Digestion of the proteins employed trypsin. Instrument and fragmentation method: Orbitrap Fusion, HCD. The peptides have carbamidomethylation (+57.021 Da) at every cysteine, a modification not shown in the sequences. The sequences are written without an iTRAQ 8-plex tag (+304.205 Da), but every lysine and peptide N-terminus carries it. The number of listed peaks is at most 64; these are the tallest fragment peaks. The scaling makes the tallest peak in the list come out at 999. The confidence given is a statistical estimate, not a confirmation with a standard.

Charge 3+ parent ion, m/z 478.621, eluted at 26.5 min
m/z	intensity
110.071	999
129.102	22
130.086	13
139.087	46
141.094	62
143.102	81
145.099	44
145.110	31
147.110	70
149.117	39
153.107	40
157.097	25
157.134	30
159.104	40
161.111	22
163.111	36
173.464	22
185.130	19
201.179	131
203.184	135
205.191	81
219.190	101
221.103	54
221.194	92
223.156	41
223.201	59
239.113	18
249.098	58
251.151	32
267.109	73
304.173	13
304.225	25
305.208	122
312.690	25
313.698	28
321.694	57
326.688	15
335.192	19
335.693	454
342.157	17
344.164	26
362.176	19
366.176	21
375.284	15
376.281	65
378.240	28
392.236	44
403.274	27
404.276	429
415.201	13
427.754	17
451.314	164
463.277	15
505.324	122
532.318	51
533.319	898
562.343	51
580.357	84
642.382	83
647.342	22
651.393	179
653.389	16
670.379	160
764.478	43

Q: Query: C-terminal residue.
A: That is lysine (K).

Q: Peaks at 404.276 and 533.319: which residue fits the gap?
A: The interval measures 129.043 and matches glutamate (E), residue mass 129.043.

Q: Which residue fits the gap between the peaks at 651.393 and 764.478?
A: The gap equals 113.085 and corresponds to leucine or isoleucine (L/I), which has a residue mass of 113.084.

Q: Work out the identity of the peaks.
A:
* 110.071 = immonium H
* 223.156 = int HL-28
* 239.113 = int EH-28
* 249.098 = int EH-18
* 251.151 = int HL
* 267.109 = int EH
* 326.688 = b3-18^2+
* 335.693 = b3^2+
* 376.281 = a1
* 392.236 = b4^2+
* 404.276 = b1
* 427.754 = b5^2+
* 451.314 = y1
* 505.324 = a2
* 533.319 = b2
* 562.343 = y2-18
* 580.357 = y2
* 642.382 = a3
* 651.393 = y3
* 670.379 = b3
* 764.478 = y4

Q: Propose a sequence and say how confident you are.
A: VEHLAEK (95%)

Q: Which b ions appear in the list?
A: b1, b2, b3, b4 and b5.

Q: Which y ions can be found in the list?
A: y1, y2, y3 and y4.

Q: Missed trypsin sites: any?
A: No missed cleavages.

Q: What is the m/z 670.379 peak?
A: What appears at m/z 670.379 is b3, namely the first 3 residues (VEH), charge 1+.